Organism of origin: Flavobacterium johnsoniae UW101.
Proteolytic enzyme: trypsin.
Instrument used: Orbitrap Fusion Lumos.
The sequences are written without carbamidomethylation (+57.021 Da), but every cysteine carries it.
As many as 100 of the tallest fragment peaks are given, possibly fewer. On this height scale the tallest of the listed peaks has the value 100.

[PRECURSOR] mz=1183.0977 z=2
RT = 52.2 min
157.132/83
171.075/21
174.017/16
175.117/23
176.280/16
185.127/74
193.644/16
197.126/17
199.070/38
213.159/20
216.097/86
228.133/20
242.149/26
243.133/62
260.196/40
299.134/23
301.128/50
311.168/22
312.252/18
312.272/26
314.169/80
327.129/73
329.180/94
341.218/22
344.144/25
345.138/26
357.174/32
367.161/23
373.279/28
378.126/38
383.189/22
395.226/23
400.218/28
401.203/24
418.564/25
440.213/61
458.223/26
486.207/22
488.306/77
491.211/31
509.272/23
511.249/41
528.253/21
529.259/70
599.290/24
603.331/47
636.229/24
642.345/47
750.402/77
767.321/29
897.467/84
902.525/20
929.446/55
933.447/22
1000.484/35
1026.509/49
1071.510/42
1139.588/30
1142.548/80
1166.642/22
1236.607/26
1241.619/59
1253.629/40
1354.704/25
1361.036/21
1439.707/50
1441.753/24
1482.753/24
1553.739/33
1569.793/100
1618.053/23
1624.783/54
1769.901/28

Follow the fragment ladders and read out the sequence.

Taking the precursor at m/z 1183.0977 with its charge of 2+, we get a neutral mass of 2364.181 Da.

y series, C-terminal residue first, counted from water plus a proton (19.018):
y2 260.196: +241.178 = perhaps K + L/I (order unknown)
y3 373.279: +113.083 = L/I
y4 488.306: +115.027 = D
y5 603.331: +115.025 = D
y6 750.402: +147.071 = F
y7 897.467: +147.065 = F
y8 1026.509: +129.042 = E
y9 1139.588: +113.079 = L/I
y10 1253.629: +114.041 = N
y11 1439.707: +186.078 = W
y12 1553.739: +114.032 = N
y13 1624.783: +71.044 = A
Step from the last y ion to MH+: 740.41 = residues left unassigned

We read the b series from the N-terminus, starting from a proton (1.007):
b2 185.127: +184.120 = perhaps A + L/I (order unknown)
b3 314.169: +129.042 = E
b4 401.203: +87.034 = S
b5 529.259: +128.056 = Q
b6 642.345: +113.086 = L/I

Across the two ladders, b 642.345 to the complement of y 1624.783: 99.07 = V

So far the sequence reads {184.120}ESQLVANWNLEFFDDL{241.178}, with masses in place of the unread parts. I and L are not distinguished.

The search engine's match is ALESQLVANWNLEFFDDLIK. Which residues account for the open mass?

- AL: calculated 184.121, observed 184.120
- IK: calculated 241.179, observed 241.178
Calculated mass 2364.200 Da; observed 2364.181 Da.

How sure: 99%
Peak annotations: y2 = 260.196 | y3 = 373.279 | y4 = 488.306 | y5 = 603.331 | y6 = 750.402 | y7 = 897.467 | y8 = 1026.509 | y9 = 1139.588 | y10 = 1253.629 | y11 = 1439.707 | y12 = 1553.739 | y13 = 1624.783 | b2 = 185.127 | b3 = 314.169 | b4 = 401.203 | b5 = 529.259 | b6 = 642.345 | y10-NH3 = 1236.607 | b4-H2O = 383.189 | b5-H2O = 511.249 | a2 = 157.132 | int(SQL-H2O) = 311.168 | int(ESQ-H2O) = 327.129 | int(SQL) = 329.180 | int(QLV) = 341.218 | int(DDL) = 344.144 | int(ESQ) = 345.138 | int(NLE) = 357.174 | int(FDD) = 378.126 | int(LESQ) = 458.223 | int(ANWN) = 486.207 | int(FDDL) = 491.211 | int(NWNL) = 528.253